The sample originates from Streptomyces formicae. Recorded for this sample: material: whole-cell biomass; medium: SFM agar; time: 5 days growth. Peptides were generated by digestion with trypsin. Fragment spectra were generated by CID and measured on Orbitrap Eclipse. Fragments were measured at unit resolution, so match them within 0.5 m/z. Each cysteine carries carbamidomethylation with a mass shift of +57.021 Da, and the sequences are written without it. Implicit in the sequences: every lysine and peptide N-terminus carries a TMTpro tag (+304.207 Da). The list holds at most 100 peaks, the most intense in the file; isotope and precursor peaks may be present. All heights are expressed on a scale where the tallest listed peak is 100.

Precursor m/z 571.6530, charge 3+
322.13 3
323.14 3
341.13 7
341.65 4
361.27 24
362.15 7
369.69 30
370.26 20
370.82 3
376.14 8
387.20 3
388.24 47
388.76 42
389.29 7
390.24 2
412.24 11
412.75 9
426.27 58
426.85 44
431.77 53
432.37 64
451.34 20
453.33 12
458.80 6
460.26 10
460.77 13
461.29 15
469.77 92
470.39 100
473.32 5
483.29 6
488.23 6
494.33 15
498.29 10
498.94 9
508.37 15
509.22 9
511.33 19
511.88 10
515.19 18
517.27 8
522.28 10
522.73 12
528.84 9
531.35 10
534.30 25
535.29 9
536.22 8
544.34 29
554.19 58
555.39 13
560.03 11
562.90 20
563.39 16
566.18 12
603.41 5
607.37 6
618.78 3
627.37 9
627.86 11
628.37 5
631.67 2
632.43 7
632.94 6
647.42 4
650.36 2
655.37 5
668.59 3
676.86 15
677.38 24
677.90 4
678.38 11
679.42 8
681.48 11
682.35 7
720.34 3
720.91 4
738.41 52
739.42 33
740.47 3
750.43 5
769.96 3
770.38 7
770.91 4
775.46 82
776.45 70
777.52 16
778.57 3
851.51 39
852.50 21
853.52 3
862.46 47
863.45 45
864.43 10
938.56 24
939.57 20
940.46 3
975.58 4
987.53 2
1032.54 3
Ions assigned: 361.27 -> y_2; 460.26 -> y_3; 531.35 -> y_4; 678.38 -> y_5; 775.46 -> y_6; 388.24 -> y_6²⁺; 862.46 -> y_7; 431.77 -> y_7²⁺; 975.58 -> y_8; 1032.54 -> y_9; 534.30 -> b_2; 681.48 -> b_3; 738.41 -> b_4; 851.51 -> b_5; 938.56 -> b_6; 469.77 -> b_6²⁺; 627.37 -> b_9²⁺; 676.86 -> b_10²⁺; 769.96 -> b_11²⁺; 460.77 -> b_6-H2O²⁺; 362.15 -> y_2 iso1; 535.29 -> b_2 iso1; 852.50 -> b_5 iso1
Top hit: TQFGISPFAVWR
Confidence: firm
Modifications: only the fixed ones; Calculated monoisotopic mass: 1711.9371 Da; Backbone bonds with an ion: 10 of 11; Protein match: Glycoside hydrolase (KY5_1385c, A0A291Q4G2); Protein's organism: Streptomyces formicae; Measured neutral mass: 1711.937 Da